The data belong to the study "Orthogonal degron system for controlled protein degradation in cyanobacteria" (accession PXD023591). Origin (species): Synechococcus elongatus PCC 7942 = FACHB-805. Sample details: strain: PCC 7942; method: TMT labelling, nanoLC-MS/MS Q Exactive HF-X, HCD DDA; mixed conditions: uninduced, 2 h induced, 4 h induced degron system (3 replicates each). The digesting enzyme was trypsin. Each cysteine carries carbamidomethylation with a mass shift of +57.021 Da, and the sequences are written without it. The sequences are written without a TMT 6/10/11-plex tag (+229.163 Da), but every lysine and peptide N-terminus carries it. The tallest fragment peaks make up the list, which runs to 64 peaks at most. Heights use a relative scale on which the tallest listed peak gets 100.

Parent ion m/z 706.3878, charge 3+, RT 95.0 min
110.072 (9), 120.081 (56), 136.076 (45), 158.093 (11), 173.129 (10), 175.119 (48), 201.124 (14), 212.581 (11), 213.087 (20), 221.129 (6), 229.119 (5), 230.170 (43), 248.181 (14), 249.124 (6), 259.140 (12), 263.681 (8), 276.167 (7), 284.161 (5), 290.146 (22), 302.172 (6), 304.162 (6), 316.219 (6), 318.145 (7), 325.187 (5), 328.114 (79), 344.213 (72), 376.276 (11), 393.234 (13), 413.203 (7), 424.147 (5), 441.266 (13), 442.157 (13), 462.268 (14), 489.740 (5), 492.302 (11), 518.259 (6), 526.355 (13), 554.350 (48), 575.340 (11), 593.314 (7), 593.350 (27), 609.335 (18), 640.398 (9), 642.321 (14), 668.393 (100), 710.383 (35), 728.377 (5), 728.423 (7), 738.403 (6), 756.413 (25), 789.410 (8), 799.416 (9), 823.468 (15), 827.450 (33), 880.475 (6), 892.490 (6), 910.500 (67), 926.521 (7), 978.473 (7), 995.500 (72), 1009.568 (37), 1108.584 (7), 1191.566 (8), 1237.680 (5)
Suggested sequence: NPLNPDDIVSLTFSVTR (confidence 99%)
PTMs: only the fixed ones; Theoretical neutral mass: 2116.1367 Da; Error: +2.3 ppm; Backbone bonds with an ion: 14 of 16; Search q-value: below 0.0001; From protein: chorismate mutase (Synpcc7942_1915, Q31LX4); Organism: Synechococcus elongatus
Annotated peaks:
120.081 immonium F
158.093 y1-NH3
173.129 internal SL-CO
175.119 y1
201.124 internal SL
213.087 internal PD
221.129 internal TF-CO
229.119 internal DI
230.170 tag ion
249.124 internal TF
259.140 y2-NH3
276.167 y2
284.161 internal SLT-H2O
302.172 internal SLT
316.219 a1
325.187 internal PLN
328.114 internal PDD
344.213 b1
441.266 b2
442.157 internal NPDD
462.268 y4
526.355 a3
554.350 b3
609.335 y5
640.398 a4
668.393 b4
710.383 y6
823.468 y7
880.475 b6
892.490 y8-H2O
910.500 y8
978.473 b7-NH3
995.500 b7
1009.568 y9
1108.584 b8
1237.680 y11